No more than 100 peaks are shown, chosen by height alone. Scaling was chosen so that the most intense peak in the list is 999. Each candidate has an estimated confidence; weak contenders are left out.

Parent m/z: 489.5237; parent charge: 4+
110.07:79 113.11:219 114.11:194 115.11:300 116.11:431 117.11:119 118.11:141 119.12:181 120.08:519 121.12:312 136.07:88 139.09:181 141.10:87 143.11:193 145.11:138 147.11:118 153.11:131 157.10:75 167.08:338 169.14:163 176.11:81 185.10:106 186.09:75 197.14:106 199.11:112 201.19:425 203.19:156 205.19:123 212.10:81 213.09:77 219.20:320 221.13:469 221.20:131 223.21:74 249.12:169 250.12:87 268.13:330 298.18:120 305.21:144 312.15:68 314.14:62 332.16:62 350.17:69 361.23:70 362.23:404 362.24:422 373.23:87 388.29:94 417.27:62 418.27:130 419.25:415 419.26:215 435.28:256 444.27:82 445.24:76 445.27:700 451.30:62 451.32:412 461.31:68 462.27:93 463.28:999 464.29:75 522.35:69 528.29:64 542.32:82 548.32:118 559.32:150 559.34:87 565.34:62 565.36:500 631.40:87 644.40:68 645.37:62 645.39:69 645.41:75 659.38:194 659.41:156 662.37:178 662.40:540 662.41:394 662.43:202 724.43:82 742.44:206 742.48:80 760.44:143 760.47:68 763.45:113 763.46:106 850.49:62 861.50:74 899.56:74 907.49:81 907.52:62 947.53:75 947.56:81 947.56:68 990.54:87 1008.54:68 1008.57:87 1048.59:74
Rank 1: (itraq8)-GTPVTFTPSTPNK(itraq8)
P(correct): 99%
Modified residues: an iTRAQ 8-plex tag on the N-terminus and an iTRAQ 8-plex tag on K13 | Elemental formula: C74[13C]14H143N21[15N]2O26 | Monoisotopic mass: 1954.0985 Da | Matched intensity: 42% | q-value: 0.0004 | Order not shown by the fragments: P3-V4
Annotation: reporter ion (113.11), reporter ion (114.11), reporter ion (115.11), reporter ion (116.11), reporter ion (117.11), reporter ion (118.11), reporter ion (119.12), reporter ion (121.12), int. TFT-18 (332.16), int. TFT (350.17), b1 (362.23), y4-18^2 (373.23), a2 (435.28), int. PVTF (445.24), b2-18 (445.27), y1 (451.32), b2 (463.28), b3-18 (542.32), y2 (565.36), y3-18 (644.40), y3-17 (645.39), b4 (659.41), y3 (662.41), b5-18 (742.44), b5 (760.44), y4 (763.46), y5 (850.49), b6 (907.52), y6 (947.56), b7-18 (990.54), b7 (1008.57), y7 (1048.59)

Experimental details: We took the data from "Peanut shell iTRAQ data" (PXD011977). The sample material stems from Arachis hypogaea. The sample: run type: fraction series; material: shell; extract: high-pH reversed-phase peptide fraction; itraq channels: mixed treatment conditions. Enzyme used for proteolysis: trypsin. Instrument for these spectra: TripleTOF 5600.